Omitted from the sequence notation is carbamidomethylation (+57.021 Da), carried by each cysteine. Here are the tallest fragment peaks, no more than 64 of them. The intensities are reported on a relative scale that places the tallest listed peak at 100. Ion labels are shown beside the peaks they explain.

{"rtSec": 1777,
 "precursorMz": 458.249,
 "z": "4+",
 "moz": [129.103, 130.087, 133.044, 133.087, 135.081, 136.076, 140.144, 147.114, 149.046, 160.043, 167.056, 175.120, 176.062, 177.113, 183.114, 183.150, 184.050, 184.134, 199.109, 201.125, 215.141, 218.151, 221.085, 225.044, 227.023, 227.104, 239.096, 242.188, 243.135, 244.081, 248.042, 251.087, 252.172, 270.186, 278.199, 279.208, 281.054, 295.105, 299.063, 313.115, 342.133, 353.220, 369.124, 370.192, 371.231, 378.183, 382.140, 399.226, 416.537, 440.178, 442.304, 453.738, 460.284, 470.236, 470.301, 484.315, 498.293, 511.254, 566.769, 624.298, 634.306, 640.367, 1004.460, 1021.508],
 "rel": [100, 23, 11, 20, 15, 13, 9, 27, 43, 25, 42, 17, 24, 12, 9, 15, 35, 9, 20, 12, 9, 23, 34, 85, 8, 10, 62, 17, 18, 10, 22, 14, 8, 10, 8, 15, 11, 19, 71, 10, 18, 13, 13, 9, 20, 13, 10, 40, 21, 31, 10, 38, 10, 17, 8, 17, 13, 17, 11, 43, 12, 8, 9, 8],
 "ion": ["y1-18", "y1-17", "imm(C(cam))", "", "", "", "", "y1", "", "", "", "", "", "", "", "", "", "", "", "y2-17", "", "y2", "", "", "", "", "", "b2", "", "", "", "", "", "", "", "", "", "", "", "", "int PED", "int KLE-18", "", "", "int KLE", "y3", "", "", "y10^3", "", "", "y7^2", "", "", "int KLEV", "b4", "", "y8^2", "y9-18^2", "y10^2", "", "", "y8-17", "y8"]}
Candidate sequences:
- IKLEVPEDLRQMCAK	95%
Formula: C78H136N22O24S2
Calculated mass: 1828.9539 Da
Intensity explained: 33%
Backbone bonds with an ion: 8 of 14
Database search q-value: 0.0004

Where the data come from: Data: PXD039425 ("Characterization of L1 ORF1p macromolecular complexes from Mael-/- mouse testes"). Species of origin: Mus musculus. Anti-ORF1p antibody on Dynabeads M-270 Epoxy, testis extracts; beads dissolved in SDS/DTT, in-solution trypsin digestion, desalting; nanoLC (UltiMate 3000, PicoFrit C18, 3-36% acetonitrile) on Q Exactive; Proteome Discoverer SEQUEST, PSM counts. Experimental condition: strain: C57BL/6; material: testis extract; genotype: Mael knockout; time: 3 months of age; treatment: anti-ORF1p immunoprecipitation; rnase treatment: none. Proteins were subjected to digestion with trypsin. Fragmentation by HCD; spectra measured on Q Exactive.